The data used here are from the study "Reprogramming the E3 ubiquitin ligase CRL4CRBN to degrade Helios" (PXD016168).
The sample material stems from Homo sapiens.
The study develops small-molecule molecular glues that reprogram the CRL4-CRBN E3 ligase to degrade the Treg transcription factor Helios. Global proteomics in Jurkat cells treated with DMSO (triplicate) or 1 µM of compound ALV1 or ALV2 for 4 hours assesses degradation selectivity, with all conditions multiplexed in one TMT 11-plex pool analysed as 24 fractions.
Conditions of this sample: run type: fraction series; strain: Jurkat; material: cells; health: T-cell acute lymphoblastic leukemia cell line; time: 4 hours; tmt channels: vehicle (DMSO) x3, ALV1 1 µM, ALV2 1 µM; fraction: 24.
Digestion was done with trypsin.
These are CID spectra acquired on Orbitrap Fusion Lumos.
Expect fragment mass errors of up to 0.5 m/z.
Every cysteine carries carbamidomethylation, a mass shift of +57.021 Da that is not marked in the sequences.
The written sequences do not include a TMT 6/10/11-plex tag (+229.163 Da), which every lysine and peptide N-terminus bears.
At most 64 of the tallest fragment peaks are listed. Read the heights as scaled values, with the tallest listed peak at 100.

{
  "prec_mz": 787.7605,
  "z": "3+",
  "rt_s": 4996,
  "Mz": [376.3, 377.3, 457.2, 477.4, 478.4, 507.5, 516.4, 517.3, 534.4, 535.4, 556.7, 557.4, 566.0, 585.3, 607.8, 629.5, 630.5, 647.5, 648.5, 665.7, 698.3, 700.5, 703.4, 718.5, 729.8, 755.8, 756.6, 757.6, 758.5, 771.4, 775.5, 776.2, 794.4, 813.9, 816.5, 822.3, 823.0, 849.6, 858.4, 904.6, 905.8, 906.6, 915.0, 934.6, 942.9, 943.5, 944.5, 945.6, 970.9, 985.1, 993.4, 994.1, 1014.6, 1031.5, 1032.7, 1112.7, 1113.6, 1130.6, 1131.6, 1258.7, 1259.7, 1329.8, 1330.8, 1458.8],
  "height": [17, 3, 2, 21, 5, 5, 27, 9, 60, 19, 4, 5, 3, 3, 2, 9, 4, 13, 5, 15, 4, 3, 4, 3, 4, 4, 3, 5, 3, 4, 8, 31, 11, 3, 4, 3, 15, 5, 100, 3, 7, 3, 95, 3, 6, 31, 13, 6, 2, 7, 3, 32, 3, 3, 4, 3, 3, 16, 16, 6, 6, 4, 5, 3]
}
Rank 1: QSEELQSVQAQEGALGTK (prob. 99%)
PTMs: only the fixed ones | Molecular formula: C94[13C]8H171N25[15N]2O36 | Matched intensity: 52% | Cleavages seen: 13 of 17
Identified fragments: b14 2+ at 858.4, y3 at 534.4, y3-H2O or b7 2+ at 516.4, y2 at 477.4, y3 M+1 at 535.4, y1 at 376.3, b8 at 1130.6, b10 2+ at 665.7, y4 at 647.5, b12 2+ at 794.4, y4-H2O at 629.5, y6 at 775.5, b9 at 1258.7, y4 M+1 at 648.5, y11 at 1330.8, y6-H2O at 757.6, b3-NH3 at 557.4, y2 M+1 at 478.4, b5 at 816.5, b10 at 1329.8, b4 at 703.4, y8 at 1032.7, y5 at 718.5, y1 M+1 at 377.3, b7 at 1031.5, y7 at 904.6, b8-H2O at 1112.7